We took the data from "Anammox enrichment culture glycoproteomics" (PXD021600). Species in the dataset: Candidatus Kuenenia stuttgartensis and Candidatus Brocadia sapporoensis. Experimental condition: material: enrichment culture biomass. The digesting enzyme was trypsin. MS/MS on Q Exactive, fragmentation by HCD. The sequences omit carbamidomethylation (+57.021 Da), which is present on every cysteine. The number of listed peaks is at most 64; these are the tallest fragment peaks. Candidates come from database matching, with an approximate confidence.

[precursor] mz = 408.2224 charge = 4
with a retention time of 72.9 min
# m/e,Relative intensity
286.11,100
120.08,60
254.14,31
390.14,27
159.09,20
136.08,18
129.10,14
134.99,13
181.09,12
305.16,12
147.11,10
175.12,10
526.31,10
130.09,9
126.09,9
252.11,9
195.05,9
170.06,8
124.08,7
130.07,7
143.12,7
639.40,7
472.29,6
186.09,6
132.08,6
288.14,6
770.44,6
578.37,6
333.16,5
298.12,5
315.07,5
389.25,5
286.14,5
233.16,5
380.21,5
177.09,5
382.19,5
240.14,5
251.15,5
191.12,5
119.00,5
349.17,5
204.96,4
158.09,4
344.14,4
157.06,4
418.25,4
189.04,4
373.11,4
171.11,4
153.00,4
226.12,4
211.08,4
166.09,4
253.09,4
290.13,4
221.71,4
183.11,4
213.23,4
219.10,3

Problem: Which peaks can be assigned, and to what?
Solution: 120.08 (imm F), 129.10 (y1-18), 130.09 (y1-17), 147.11 (y1), 158.09 (a3), 159.09 (imm W), 186.09 (b3), 305.16 (a4), 333.16 (b4), 380.21 (internal-HNK), 382.19 (internal-MIH), 389.25 (y3), 526.31 (y4), 639.40 (y5), 770.44 (y6)

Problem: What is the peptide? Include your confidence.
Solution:
- GGAFLVEWMIHNKK - 99%

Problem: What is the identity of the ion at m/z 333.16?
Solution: Identity of m/z 333.16: b4 - the first 4 residues (GGAF), charge 1+.

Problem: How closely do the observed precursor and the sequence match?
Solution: The mass error is +6.6 ppm, as the calculated m/z is 408.2197.